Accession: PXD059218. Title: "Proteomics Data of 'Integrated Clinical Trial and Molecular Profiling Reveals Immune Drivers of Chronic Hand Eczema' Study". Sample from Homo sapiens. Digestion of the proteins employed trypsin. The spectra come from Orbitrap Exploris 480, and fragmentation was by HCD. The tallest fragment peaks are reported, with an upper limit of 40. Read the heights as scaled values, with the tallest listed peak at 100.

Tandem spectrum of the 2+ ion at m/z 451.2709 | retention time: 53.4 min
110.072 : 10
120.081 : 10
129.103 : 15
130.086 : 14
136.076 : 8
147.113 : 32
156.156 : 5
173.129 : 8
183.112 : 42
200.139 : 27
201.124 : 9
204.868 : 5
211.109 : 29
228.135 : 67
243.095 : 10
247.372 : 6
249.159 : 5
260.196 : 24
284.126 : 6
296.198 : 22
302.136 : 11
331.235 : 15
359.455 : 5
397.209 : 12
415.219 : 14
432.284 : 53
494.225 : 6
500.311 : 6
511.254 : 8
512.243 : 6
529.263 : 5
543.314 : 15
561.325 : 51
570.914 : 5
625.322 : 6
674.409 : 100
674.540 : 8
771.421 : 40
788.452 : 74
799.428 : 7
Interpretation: LNIETAIK - very strong
Modified residues: none; Chemical formula: C40H72N10O13; Error: -0.9 ppm; Cleavages seen: 7 of 7; Measured neutral mass: 900.527 Da; Specificity: one end was not made by the enzyme
Peak identities:
y1 147.113
y2 260.196
y3 331.235
y4 432.284
y5 561.325
y6 674.409
y7 788.452
b2 228.135
y1-H2O 129.103
y1-NH3 130.086
y5-H2O 543.314
y7-NH3 771.421
b2-NH3 211.109
b6-NH3 625.322
a2 200.139
ETA-H2O internal 284.126
ETA internal 302.136
IETA internal 415.219